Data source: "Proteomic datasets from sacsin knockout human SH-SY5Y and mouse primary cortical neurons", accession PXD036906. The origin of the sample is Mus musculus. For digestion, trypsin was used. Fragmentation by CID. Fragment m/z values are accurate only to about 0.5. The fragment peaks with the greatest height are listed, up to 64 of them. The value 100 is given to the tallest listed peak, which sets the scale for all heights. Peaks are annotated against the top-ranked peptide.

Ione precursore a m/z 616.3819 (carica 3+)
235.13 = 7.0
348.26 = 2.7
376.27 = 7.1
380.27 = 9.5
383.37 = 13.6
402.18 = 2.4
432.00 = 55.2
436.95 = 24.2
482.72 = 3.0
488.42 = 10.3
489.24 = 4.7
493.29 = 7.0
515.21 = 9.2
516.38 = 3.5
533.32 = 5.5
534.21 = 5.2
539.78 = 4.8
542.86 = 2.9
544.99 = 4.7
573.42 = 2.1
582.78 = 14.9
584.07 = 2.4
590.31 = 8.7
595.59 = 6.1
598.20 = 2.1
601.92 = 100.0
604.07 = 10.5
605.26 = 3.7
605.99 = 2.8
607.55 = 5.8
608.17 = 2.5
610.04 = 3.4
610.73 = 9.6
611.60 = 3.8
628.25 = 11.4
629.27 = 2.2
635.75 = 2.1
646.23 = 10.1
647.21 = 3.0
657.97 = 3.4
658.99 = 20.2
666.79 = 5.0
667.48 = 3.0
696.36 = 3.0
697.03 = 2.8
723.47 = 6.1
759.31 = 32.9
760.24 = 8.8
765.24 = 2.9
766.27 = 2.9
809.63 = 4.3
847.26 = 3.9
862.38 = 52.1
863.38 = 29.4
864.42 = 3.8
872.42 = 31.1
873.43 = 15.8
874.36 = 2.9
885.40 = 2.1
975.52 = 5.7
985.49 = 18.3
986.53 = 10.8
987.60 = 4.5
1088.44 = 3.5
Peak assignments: 402.18: y(3), 515.21: y(4), 628.25: y(5), 383.37: y(6)++, 862.38: y(7), 432.00: y(7)++, 975.52: y(8), 488.42: y(8)++, 646.23: b(4), 759.31: b(5), 380.27: b(5)++, 872.42: b(6), 436.95: b(6)++, 985.49: b(7), 493.29: b(7)++, 666.79: b(10)++, 723.47: b(11)++, 516.38: y(4) M+1, 629.27: y(5) M+1, 647.21: b(4) M+1, 760.24: b(5) M+1, 863.38: y(7) M+1, 873.43: b(6) M+1, 986.53: b(7) M+1
Putative peptide: [+229.1629]-TSDIIILPHIILNR
Confidence: 99%
Modifications: a TMT 6/10/11-plex tag on the N-terminus | Chemical formula: C82[13C]4H148N21[15N]O22 | Theoretical neutral mass: 1846.1243 Da | Mass error: -0.2 ppm | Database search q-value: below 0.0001 | Protein match: Metal transporter CNNM2 (Cnnm2, Q3TWN3) | Protein's organism: Mus musculus | Neutral mass: 1846.124 Da